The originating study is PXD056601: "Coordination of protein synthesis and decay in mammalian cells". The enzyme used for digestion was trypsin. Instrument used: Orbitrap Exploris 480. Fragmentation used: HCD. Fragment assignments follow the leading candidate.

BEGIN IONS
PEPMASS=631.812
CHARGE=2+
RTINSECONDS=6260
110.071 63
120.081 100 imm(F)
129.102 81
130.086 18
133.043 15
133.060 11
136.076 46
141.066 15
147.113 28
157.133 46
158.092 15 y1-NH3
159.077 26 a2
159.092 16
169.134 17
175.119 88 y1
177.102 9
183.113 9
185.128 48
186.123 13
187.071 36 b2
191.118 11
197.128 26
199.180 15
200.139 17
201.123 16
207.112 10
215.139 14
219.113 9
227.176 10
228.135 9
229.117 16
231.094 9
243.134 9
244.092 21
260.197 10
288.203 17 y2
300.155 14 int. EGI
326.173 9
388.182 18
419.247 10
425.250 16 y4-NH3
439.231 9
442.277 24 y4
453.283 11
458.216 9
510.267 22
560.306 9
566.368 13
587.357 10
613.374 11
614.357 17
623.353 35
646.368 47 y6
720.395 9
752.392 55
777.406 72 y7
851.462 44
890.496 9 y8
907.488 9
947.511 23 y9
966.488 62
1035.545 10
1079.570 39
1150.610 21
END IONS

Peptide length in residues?
A total of 12 residues.

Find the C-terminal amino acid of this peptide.
Arginine (R).

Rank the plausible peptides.
* GEEGIMGFPGIR [0.99]
Likely interfering peptide: LALDVEIATYR/2 at m/z 632.35, with b2 185.128, y3 439.231, y4 510.267, y5 623.353, y6 752.392, y7 851.462, y8 966.488, y9 1079.570, y10 1150.610